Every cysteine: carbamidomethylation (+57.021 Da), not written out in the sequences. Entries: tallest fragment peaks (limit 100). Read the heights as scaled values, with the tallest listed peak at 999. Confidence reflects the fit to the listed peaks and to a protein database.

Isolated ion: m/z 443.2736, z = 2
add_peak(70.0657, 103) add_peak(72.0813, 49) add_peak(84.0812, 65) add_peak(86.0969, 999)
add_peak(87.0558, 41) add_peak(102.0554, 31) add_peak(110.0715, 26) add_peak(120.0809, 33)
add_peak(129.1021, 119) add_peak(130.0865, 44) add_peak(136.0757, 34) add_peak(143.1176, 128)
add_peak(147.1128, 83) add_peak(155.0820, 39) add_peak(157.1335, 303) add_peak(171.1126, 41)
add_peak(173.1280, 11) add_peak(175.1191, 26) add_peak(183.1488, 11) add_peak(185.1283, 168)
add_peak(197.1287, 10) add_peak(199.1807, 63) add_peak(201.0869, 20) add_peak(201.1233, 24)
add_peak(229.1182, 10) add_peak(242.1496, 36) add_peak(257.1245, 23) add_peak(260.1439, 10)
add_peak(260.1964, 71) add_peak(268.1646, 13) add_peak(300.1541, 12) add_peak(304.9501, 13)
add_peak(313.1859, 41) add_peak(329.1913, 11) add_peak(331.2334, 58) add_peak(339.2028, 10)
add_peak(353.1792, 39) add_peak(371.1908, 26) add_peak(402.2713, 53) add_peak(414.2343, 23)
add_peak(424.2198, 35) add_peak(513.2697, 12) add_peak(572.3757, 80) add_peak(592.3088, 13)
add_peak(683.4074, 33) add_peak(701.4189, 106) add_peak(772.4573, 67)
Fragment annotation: imm(L/I) (86.0969) | a2 (157.1335) | b2 (185.1283) | internal GL-CO (143.1176) | y1-H2O (129.1021) | y7 (701.4189) | y1 (147.1128) | y6 (572.3757) | y2 (260.1964) | y8 (772.4573) | imm(K-NH3) (84.0812) | y3 (331.2334) | y4 (402.2713) | y1-NH3 (130.0865) | internal GL (171.1126) | internal GLAA (313.1859) | b4-H2O (353.1792) | internal GLA (242.1496) | y7-H2O (683.4074) | imm(E) (102.0554) | b4 (371.1908) | internal AE (201.0869) | internal EGL (300.1541)
Match: LAEGLAALK
Probability: 99%
Alternatives: none
Formula: C40H72N10O12
Mass error: -0.5 ppm
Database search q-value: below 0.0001
Protein: Glyoxylate reductase/hydroxypyruvate reductase (DPMN_168423, A0A9D4F1R7)
Protein positions: 121-129
Neutral mass: 884.533 Da
Stretches of unproven order: none

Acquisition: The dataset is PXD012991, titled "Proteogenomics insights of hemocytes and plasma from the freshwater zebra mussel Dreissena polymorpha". Source species: Dreissena polymorpha. The digesting enzyme was trypsin. Acquisition instrument: Q Exactive.